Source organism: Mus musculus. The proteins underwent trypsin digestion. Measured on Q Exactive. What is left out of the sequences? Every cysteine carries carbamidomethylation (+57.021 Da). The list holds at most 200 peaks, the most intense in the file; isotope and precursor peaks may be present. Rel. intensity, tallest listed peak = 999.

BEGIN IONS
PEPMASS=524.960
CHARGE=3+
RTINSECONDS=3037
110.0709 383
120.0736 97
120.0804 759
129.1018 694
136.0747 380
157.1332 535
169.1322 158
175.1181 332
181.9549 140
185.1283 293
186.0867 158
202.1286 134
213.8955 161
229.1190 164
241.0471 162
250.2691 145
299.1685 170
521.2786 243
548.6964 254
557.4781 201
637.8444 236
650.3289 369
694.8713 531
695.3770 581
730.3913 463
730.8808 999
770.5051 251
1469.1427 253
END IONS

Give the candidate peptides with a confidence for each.
1. LANLRQQVEQFAR [high, 99%]

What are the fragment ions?
120.0804 imm(F); 695.3770 y11²⁺ iso1; 157.1332 a2; 694.8713 y11²⁺; 730.3913 y12²⁺; 650.3289 y5; 175.1181 y1; 185.1283 b2; 521.2786 y4; 637.8444 y10²⁺; 299.1685 b3; 229.1190 VE internal; 186.0867 AN internal

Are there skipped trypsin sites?
missed=1; after R5.